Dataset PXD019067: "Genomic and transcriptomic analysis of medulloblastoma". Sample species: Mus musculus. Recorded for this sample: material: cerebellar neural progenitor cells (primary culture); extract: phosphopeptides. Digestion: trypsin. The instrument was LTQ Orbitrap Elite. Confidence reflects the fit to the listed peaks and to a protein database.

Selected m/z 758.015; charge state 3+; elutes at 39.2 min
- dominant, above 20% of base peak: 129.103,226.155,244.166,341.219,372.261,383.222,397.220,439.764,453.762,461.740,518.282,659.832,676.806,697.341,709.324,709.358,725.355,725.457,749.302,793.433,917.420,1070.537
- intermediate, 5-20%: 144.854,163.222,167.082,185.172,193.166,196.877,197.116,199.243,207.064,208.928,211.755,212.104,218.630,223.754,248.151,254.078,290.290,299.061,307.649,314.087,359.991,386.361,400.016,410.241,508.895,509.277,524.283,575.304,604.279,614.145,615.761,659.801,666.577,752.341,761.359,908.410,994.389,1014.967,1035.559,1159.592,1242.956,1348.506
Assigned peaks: 725.355 precursor-H3PO4+++, 341.219 y3+, 917.420 b15-H3PO4++, 129.103 y1-H2O+, 397.220 b6++, 518.282 b8++, 453.762 b7++, 793.433 b6+, 244.166 y2+, 226.155 y2-H2O+, 697.341 b11++, 994.389 y8+, 524.283 y5-H3PO4+, 1035.559 b8+, 509.277 b8-H2O++, 1348.506 y11-H2O+, 752.341 precursor-NH3+++, 575.304 b9++, 410.241 y4-H3PO4+
Peptide candidates:
- RHKEELLENEDEQNS(+79.97)PPK (confidence 0.99)
PTMs: phosphorylation on S15
Share of listed intensity explained: 46%
Taxon: Mus musculus
Order taken from the database: R1-L6, E12-S15, P17-K18